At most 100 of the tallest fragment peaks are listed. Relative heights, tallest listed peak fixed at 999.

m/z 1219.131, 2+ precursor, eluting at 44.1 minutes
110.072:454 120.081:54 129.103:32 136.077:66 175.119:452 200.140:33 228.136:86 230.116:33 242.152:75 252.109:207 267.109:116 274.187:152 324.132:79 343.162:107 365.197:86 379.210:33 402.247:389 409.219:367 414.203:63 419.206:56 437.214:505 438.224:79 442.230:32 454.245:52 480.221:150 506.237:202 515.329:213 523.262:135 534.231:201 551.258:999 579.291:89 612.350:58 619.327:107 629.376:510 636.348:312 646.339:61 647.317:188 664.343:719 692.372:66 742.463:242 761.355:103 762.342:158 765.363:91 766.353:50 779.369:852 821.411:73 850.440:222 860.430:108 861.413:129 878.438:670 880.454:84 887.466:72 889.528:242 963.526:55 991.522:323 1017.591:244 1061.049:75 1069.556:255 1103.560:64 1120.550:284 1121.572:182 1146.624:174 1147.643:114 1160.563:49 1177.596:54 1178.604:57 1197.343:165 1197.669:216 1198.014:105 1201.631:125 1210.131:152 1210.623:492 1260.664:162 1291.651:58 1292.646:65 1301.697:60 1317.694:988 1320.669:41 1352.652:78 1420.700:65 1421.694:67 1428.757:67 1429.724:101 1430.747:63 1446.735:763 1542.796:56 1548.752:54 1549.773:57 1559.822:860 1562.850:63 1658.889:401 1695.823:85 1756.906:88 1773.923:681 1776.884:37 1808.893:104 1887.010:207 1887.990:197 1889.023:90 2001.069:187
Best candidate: LGEHNIDVLEGNEQFINAAKII
Confidence: good, 90%
Monoisotopic mass: 2436.2649 Da
Bond coverage: 14 of 21
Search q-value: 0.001
From protein: Trypsin (P00761)
Precursor neutral mass: 2436.247 Da
Cleavage: one end was not made by the enzyme
Fragment ions: 551.258 [b5] | 1317.694 [y12] | 1559.822 [y14] | 779.369 [b7] | 1446.735 [y13] | 664.343 [b6] | 1773.923 [y16] | 878.438 [b8] | 437.214 [b4] | 1210.623 [precursor-NH3 2+] | 110.072 [immonium H] | 1658.889 [y15] | 409.219 [a4] | 991.522 [b9] | 636.348 [a6] | 1120.550 [b10] | 1069.556 [y19 2+] | 1017.591 [y9] | 850.440 [a8] | 1887.010 [y17] | 252.109 [internal HN] | 534.231 [b5-NH3] | 647.317 [b6-NH3] | 2001.069 [y18] | 762.342 [b7-NH3] | 1210.131 [precursor-H2O 2+] | 480.221 [internal HNID] | 523.262 [a5] | 861.413 [b8-NH3] | 267.109 [internal EH] | 860.430 [b8-H2O] | 343.162 [internal NID] | 1808.893 [b16] | 761.355 [b7-H2O] | 1429.724 [y13-NH3] | 1756.906 [y16-NH3] | 228.136 [internal NI] | 1695.823 [b15] | 324.132 [internal GEH] | 1061.049 [y19-NH3 2+] | 887.466 [y16 2+] | 1428.757 [y13-H2O] | 1292.646 [b12 isotope] | 646.339 [b6-H2O] | 1291.651 [b12] | 1178.604 [b11 isotope] | 419.206 [b4-H2O] | 1542.796 [y14-NH3] | 963.526 [a9] | 120.081 [immonium F] | 1548.752 [b14] | 1177.596 [b11] | 766.353 [b14-NH3 2+] | 1160.563 [b11-NH3] | 200.140 [internal AK] | 442.230 [internal NIDV]

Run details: Proteins were subjected to digestion with trypsin. Acquisition was done on Q Exactive.